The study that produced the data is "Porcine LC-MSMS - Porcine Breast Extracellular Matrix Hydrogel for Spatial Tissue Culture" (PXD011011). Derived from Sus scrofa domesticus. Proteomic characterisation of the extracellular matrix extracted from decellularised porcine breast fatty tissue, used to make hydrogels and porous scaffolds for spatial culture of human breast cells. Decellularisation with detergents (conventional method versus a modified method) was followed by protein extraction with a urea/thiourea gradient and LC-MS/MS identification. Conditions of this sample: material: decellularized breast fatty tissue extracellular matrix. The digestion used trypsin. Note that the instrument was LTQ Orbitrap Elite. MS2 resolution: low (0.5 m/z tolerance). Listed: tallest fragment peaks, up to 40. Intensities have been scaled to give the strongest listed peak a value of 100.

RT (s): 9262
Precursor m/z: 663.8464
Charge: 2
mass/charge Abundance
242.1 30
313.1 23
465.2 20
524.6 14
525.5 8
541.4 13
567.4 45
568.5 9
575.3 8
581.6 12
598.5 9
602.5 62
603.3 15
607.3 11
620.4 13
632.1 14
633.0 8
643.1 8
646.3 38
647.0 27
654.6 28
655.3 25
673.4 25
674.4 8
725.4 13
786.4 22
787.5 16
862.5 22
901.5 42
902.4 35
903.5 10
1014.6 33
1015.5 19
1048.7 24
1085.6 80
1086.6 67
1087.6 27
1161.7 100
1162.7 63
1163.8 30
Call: LQALDLAHWLM(ox)
P(correct): 0.99
Modified residues: oxidation on M11
Theoretical neutral mass: 1325.6802 Da
Explained intensity: 58%
Cleavages seen: 10 of 10
Measured neutral mass: 1325.678 Da
Stretches of unproven order: none
Matched peaks:
y3 465.2
y5 673.4
y6 786.4
y7 901.5
y8 1014.6
y9 1085.6
y10(2+) 607.3
b2 242.1
b3 313.1
b5 541.4
b7 725.4
b8 862.5
b9 1048.7
b10 1161.7
y10-H2O(2+) 598.5
y5 isotope 674.4
y8 isotope 1015.5
y9 isotope 1086.6
b10 isotope 1162.7